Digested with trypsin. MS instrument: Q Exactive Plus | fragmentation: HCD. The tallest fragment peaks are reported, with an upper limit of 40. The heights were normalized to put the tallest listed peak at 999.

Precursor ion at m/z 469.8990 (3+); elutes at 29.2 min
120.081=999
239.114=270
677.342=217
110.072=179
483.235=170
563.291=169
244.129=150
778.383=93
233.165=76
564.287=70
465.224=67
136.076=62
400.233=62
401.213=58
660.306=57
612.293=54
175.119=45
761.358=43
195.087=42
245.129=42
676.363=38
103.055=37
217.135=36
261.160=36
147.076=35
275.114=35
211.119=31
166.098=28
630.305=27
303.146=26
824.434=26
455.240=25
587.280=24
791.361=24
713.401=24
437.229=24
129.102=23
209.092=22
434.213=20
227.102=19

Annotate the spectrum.
- y1, 147.076
- y2, 244.129
- y3, 400.233
- y4, 563.291
- y5, 677.342
- y6, 778.383
- b2, 239.114
- b4, 483.235
- b5, 630.305
- y2-NH3, 227.102
- y5-NH3, 660.306
- y6-NH3, 761.358
- b4-H2O, 465.224
- b5-H2O, 612.293
- a2, 211.119
- a4, 455.240
- PF-CO internal, 217.135
- PF internal, 245.129
- NYR internal, 434.213
- Imm-H, 110.072
- Imm-F, 120.081
- Imm-Y, 136.076

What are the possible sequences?
HTPFFTNYRPQ - 99%

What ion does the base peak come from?
It is Imm-F at m/z 120.081: the immonium ion of phenylalanine.